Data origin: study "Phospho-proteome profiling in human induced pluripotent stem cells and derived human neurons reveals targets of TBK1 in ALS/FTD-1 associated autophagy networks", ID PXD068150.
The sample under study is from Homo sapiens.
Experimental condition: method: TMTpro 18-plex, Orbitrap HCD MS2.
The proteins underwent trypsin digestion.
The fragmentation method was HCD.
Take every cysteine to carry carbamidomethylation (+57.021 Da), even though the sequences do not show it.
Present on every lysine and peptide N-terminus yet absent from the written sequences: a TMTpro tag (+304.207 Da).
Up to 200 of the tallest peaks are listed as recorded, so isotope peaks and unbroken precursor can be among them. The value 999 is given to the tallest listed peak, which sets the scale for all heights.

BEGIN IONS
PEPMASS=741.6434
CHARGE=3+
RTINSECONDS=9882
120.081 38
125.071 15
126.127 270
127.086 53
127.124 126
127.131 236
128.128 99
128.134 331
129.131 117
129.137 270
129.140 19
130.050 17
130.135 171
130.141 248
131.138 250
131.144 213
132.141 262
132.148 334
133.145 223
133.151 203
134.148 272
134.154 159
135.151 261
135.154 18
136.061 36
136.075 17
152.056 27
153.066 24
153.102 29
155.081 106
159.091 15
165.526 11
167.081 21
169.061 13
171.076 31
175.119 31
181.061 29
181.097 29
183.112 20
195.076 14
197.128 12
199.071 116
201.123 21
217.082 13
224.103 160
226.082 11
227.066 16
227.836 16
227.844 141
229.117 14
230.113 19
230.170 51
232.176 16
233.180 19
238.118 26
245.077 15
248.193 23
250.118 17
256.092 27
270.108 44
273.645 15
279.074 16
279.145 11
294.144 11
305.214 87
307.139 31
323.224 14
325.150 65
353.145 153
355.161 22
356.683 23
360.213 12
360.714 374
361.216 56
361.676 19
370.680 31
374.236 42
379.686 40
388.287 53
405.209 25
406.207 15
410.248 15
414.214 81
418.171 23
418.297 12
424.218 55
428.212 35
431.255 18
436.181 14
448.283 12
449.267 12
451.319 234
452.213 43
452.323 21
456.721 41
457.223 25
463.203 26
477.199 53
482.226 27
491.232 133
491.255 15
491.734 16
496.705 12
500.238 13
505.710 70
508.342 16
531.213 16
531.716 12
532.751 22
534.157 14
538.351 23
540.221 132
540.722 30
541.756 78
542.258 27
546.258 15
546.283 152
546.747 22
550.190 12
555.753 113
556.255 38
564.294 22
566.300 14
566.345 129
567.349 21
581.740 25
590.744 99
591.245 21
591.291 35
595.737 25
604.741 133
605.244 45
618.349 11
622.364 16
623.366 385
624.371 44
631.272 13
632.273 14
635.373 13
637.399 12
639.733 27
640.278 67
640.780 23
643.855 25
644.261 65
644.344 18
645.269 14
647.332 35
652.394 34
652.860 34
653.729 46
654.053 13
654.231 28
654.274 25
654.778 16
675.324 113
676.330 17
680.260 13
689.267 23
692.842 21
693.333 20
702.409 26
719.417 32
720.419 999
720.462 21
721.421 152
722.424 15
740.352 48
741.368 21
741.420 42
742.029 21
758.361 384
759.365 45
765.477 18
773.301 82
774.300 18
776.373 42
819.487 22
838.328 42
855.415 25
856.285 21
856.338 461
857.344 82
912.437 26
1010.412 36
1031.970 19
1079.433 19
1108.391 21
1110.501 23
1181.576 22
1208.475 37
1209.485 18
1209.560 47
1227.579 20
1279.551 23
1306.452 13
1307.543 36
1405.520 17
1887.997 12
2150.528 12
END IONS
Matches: {"S(+79.97)GDET(+79.97)PGS(+79.97)EVPGDK": "98%"}
Modified residues: phosphorylation on S1, phosphorylation on T5 and phosphorylation on S8 | Molecular formula: C71[13C]14H140N17[15N]4O41P3 | Theoretical neutral mass: 2221.9080 Da | Precursor error: +0.2 ppm | Matched intensity: 62% | Backbone bonds with an ion: 8 of 13 | Protein: Heterogeneous nuclear ribonucleoprotein U-like protein 2 (HNRNPUL2, Q1KMD3)
Peaks accounted for: tag reporter at 126.127, internal PG-CO at 127.086, tag reporter at 127.124, tag reporter at 127.131, tag reporter at 128.128, tag reporter at 128.134, tag reporter at 129.131, tag reporter at 129.137, tag reporter at 129.140, tag reporter at 130.135, tag reporter at 130.141, tag reporter at 131.138, tag reporter at 131.144, tag reporter at 132.141, tag reporter at 132.148, tag reporter at 133.145, tag reporter at 133.151, tag reporter at 134.148, tag reporter at 134.154, tag reporter at 135.151, tag reporter at 135.154, internal PG at 155.081, internal VP at 197.128, internal EV-CO at 201.123, internal DE-CO at 217.082, internal DE-H2O at 227.066, internal EV at 229.117, internal DE at 245.077, internal PGD at 270.108, internal T(+79.97)P at 279.074, cleaved tag at 305.214, y4++ at 360.714, y4++ isotope at 361.216, y5++ at 410.248, b2-H3PO4 at 431.255, y1 at 451.319, y1 isotope at 452.323, b3-H3PO4 at 546.283, internal PGS(+79.97)EV at 550.190, y2 at 566.345, y2 isotope at 567.349, y3 at 623.366, y3 isotope at 624.371, b3 at 644.261, b3 isotope at 645.269, b4-H3PO4 at 675.324, b4-H3PO4 isotope at 676.330, y4-H2O at 702.409, y4 at 720.419, y4 isotope at 721.421, y4 2nd isotope at 722.424, b4 at 773.301, b4 isotope at 774.300, y5 at 819.487, b5-H3PO4 at 856.338, b5-H3PO4 isotope at 857.344, b7-H3PO4 at 1010.412, b7 at 1108.391, b9-H3PO4 at 1306.452, b10-H3PO4 at 1405.520